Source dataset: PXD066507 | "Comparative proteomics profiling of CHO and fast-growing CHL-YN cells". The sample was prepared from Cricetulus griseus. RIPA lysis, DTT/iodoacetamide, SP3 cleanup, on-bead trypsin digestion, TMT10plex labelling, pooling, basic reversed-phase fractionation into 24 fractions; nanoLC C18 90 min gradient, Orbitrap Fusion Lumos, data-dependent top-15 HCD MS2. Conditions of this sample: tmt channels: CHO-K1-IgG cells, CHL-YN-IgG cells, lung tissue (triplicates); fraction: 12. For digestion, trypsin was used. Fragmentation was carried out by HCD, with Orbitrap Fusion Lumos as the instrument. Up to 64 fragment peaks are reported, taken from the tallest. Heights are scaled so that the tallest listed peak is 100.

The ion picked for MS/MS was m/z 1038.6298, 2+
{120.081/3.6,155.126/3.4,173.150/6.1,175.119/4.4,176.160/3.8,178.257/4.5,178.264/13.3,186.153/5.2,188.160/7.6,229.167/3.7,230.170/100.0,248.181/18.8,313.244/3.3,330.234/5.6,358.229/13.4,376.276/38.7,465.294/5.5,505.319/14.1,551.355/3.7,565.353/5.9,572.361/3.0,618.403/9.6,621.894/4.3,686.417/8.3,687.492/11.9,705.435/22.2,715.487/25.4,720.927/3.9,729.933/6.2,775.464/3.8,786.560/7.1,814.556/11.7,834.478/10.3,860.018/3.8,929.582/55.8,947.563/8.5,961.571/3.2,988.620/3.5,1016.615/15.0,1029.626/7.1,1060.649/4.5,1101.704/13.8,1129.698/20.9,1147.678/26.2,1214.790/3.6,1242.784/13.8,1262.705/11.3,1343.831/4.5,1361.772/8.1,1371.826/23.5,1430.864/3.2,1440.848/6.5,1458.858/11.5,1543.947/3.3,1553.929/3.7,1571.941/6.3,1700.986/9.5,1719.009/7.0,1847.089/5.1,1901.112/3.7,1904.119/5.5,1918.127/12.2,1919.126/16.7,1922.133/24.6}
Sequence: [TMT6plex]-QK[TMT6plex]VDSLLESLEK[TMT6plex] - 0.99
Modified residues: a TMT 6/10/11-plex tag on the N-terminus, a TMT 6/10/11-plex tag on K2 and a TMT 6/10/11-plex tag on K12 | Formula: C84[13C]12H165N18[15N]3O28 | Mass error: +0.2 ppm | Measured neutral mass: 2075.245 Da | Residues whose order the peaks leave open: none
What each peak is: {"230.170": "cleaved tag", "330.234": "a1", "358.229": "b1", "376.276": "y1", "505.319": "y2", "565.353": "b6^2", "572.361": "int. K[TMT6plex]VD", "618.403": "y3", "621.894": "b7^2", "686.417": "b8^2", "687.492": "a2", "705.435": "y4", "715.487": "b2", "720.927": "b9-H2O^2", "729.933": "b9^2", "786.560": "a3", "814.556": "b3", "834.478": "y5", "860.018": "y11^2", "929.582": "b4", "947.563": "y6", "988.620": "a5", "1016.615": "b5", "1029.626": "prec-H2O^2", "1060.649": "y7", "1101.704": "a6", "1129.698": "b6", "1147.678": "y8", "1214.790": "a7", "1242.784": "b7", "1262.705": "y9", "1343.831": "a8", "1361.772": "y10", "1371.826": "b8", "1430.864": "a9", "1440.848": "b9-H2O", "1458.858": "b9", "1543.947": "a10", "1553.929": "b10-H2O", "1571.941": "b10", "1700.986": "b11"}